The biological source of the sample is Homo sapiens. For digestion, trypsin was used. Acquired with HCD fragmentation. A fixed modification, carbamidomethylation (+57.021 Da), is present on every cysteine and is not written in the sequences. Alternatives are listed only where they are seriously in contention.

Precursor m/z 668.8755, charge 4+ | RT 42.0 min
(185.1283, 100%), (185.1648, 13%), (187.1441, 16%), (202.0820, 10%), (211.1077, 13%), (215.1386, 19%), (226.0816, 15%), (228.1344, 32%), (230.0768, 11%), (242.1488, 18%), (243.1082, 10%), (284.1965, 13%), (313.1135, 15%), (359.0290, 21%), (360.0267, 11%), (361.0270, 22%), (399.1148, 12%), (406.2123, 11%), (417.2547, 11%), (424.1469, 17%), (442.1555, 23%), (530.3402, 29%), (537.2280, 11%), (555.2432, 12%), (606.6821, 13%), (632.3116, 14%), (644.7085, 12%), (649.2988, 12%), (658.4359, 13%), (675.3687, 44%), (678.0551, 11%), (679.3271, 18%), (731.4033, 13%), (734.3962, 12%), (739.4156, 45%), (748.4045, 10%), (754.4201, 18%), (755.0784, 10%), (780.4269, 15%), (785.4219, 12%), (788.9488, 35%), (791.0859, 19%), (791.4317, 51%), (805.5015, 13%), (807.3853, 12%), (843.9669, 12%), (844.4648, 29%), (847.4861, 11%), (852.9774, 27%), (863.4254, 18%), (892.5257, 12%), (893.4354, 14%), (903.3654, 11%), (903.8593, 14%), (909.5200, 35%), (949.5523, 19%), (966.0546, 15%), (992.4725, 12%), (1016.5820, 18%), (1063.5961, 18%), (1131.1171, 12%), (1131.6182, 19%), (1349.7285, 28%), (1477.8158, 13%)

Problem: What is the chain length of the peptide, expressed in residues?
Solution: 25 residues in total.

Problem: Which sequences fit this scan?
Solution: ALVQNDTLLQVKGTGANGSFKLNRK
P(correct): 99%
Could also be: nothing close

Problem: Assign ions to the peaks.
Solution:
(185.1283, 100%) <b2>, (185.1648, 13%) <none>, (187.1441, 16%) <int TL-CO>, (202.0820, 10%) <int ND-CO>, (211.1077, 13%) <none>, (215.1386, 19%) <int TL>, (226.0816, 15%) <none>, (228.1344, 32%) <int VQ>, (230.0768, 11%) <int ND>, (242.1488, 18%) <int LQ>, (243.1082, 10%) <int QN>, (284.1965, 13%) <b3>, (313.1135, 15%) <none>, (359.0290, 21%) <none>, (360.0267, 11%) <none>, (361.0270, 22%) <none>, (399.1148, 12%) <none>, (406.2123, 11%) <none>, (417.2547, 11%) <y3>, (424.1469, 17%) <none>, (442.1555, 23%) <none>, (530.3402, 29%) <y4>, (537.2280, 11%) <none>, (555.2432, 12%) <none>, (606.6821, 13%) <y17^3>, (632.3116, 14%) <none>, (644.7085, 12%) <none>, (649.2988, 12%) <none>, (658.4359, 13%) <y5>, (675.3687, 44%) <y13^2>, (678.0551, 11%) <y19^3>, (679.3271, 18%) <none>, (731.4033, 13%) <none>, (734.3962, 12%) <none>, (739.4156, 45%) <y14^2>, (748.4045, 10%) <none>, (754.4201, 18%) <y21^3>, (755.0784, 10%) <none>, (780.4269, 15%) <y15-NH3^2>, (785.4219, 12%) <none>, (788.9488, 35%) <y15^2>, (791.0859, 19%) <none>, (791.4317, 51%) <none>, (805.5015, 13%) <y6>, (807.3853, 12%) <none>, (843.9669, 12%) <y16-H2O^2>, (844.4648, 29%) <y16-NH3^2>, (847.4861, 11%) <none>, (852.9774, 27%) <y16^2>, (863.4254, 18%) <none>, (892.5257, 12%) <y7>, (893.4354, 14%) <none>, (903.3654, 11%) <none>, (903.8593, 14%) <none>, (909.5200, 35%) <y17^2>, (949.5523, 19%) <y8>, (966.0546, 15%) <y18^2>, (992.4725, 12%) <none>, (1016.5820, 18%) <y19^2>, (1063.5961, 18%) <y9>, (1131.1171, 12%) <y21^2>, (1131.6182, 19%) <y21^2 isotope>, (1349.7285, 28%) <y13>, (1477.8158, 13%) <y14>

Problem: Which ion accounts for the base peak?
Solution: The peak at m/z 185.1283 is b2: the first 2 residues (AL), charge 1+.